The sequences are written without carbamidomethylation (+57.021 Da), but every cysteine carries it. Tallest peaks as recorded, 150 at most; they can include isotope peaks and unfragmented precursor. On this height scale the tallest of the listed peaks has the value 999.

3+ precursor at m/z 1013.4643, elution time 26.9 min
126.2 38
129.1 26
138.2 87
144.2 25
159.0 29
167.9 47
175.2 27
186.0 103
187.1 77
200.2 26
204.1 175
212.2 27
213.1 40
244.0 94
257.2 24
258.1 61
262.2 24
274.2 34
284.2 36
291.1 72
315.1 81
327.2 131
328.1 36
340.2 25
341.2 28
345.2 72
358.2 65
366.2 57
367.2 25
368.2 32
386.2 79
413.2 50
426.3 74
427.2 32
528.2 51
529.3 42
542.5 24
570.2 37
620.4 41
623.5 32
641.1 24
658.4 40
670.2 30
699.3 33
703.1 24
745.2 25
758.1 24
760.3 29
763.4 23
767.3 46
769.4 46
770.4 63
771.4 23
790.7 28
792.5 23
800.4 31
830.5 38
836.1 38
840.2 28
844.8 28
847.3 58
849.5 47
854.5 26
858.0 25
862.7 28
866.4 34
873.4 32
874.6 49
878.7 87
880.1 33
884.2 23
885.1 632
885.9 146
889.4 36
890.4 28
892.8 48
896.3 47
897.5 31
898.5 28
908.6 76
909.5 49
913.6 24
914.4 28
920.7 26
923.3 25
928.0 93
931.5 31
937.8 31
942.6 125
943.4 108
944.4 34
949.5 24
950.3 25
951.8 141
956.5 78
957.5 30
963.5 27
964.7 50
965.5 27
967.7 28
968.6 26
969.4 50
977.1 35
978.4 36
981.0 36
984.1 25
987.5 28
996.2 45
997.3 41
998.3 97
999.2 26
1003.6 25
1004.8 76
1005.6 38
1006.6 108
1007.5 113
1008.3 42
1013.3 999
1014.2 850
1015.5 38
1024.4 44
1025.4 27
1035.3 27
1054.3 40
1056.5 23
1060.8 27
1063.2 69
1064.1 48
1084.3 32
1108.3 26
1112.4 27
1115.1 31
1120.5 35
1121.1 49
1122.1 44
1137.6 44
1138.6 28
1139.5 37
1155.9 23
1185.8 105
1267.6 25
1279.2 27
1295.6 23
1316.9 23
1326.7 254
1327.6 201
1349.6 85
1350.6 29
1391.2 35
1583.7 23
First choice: GEAGAPGEEDIQ[+0.9840]GPTKADTEKWAEGGGHSR (0.30); else GEAGAPGEEDIQGPTKADTEKWAEGGGHSR at M+1 (0.25); else anything else (0.45)
The 1 Da shift has two readings: isotope or deamidation.
Neutral mass: 3037.371 Da
Ion assignments under the best match:
- y1, 175.2
- y2-18, 244.0
- b3, 258.1
- y2, 262.2
- b4, 315.1
- a5, 358.2
- b5, 386.2
- y6, 570.2
- y7, 699.3
- y8, 770.4
- y8 M+1, 771.4
- y25(3+), 885.1
- y27(3+), 928.0
- y18(2+), 942.6
- y28(3+), 951.8
- y9, 956.5
- y9 M+1, 957.5
- y22(2+), 1185.8
- y25(2+), 1326.7

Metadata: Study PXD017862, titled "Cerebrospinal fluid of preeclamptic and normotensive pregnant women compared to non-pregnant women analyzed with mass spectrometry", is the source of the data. Sample: Homo sapiens. Sample details: material: cerebrospinal fluid; clinical group: non-pregnant. Digestion protease: trypsin. Acquisition: HCD on Orbitrap Fusion Lumos. The fragment scans are low resolution (about ±0.5 m/z).